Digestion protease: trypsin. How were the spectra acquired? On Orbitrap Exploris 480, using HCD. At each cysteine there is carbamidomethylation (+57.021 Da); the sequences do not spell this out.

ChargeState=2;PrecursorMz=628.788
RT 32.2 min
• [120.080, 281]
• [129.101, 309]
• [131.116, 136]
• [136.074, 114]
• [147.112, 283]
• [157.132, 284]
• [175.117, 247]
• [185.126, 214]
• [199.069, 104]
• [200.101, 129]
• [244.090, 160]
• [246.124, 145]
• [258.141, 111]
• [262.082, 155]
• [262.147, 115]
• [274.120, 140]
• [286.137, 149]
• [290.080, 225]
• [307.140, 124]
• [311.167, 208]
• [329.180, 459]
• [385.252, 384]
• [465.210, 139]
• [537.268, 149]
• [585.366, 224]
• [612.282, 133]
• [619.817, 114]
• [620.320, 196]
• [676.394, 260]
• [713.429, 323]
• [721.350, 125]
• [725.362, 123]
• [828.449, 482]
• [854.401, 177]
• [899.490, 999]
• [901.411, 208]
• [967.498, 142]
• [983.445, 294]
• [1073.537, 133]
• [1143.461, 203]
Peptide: ICEELFSACK [firm, 99%]
Molecular formula: C53H85N13O18S2
Calculated mass: 1255.5577 Da
Cleavages seen: 8 of 9
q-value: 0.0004
Observed mass: 1255.561 Da
Order not shown by the fragments: S7-A8
Annotated peaks: 120.080 is immonium F, 129.101 is y1-18, 147.112 is y1, 246.124 is a2, 274.120 is b2, 307.140 is y2, 465.210 is y4, 612.282 is y5, 725.362 is y6, 854.401 is y7, 983.445 is y8, 1143.461 is y9